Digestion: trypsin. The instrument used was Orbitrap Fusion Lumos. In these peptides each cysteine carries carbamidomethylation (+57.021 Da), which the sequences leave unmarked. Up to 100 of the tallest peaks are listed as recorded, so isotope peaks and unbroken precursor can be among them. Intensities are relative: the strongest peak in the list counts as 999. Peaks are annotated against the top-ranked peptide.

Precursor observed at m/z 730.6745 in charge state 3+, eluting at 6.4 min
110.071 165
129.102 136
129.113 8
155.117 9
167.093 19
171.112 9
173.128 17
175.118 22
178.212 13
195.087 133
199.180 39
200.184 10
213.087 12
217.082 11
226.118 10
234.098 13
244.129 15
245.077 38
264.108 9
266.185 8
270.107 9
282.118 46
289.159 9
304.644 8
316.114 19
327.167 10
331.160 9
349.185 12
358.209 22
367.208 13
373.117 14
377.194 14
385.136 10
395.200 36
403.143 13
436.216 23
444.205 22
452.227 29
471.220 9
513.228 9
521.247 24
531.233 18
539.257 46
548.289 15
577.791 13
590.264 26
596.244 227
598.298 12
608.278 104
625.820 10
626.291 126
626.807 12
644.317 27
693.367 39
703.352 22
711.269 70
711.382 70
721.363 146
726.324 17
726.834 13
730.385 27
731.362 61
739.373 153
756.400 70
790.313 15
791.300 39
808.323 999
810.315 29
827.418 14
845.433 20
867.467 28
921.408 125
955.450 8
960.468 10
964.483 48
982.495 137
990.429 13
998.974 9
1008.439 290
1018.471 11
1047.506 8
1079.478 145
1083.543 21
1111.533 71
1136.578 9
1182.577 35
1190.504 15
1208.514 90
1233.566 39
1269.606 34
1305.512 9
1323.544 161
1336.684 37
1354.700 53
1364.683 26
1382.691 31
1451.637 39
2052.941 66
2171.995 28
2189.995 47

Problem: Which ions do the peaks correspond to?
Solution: 110.07 is imm. H, 129.11 is imm. R, 167.09 is a2+, 171.11 is LG internal, 175.12 is y1+, 195.09 is b2+, 213.09 is PD internal, 217.08 is DE-CO internal, 244.13 is KD internal, 245.08 is DE internal, 264.11 is b3-H2O+, 282.12 is b3+, 304.64 is b7-H2O++, 316.11 is DEA internal, 349.19 is y3+, 367.21 is a4+, 373.12 is PDC internal, 377.19 is b4-H2O+, 395.20 is b4+, 403.14 is DEAS internal, 436.22 is y4+, 444.21 is KDEA internal, 452.23 is b5+, 521.25 is b6-H2O+, 531.23 is y10-H2O++, 539.26 is b6+, 596.24 is y5+, 598.30 is a7+, 608.28 is b7-H2O+, 626.29 is b7+, 711.27 is y6+, 711.38 is a8+, 721.36 is b8-H2O+, 726.32 is y13++, 739.37 is b8+, 790.31 is y7-H2O+, 791.30 is y7-NH3+, 808.32 is y7+, 867.47 is b9+, 921.41 is y8+, 964.48 is b10-H2O+, 982.50 is b10+, 990.43 is y9-H2O+, 1008.44 is y9+, 1018.47 is y20-NH3++, 1079.48 is y10+, 1083.54 is a11+, 1111.53 is b11+, 1182.58 is b12+, 1190.50 is y11-H2O+, 1208.51 is y11+, 1269.61 is b13+, 1323.54 is y12+, 1354.70 is a14+, 1364.68 is b14-H2O+, 1382.69 is b14+, 1451.64 is y13+, 2052.94 is y20+, 2190.00 is p+

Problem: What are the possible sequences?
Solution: HGSLGSSIKDEASLPDCSSSR
P(correct): 0.99

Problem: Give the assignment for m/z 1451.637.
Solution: Peak m/z 1451.637 -> y13+: the last 13 residues (KDEASLPDCSSSR), charge 1+.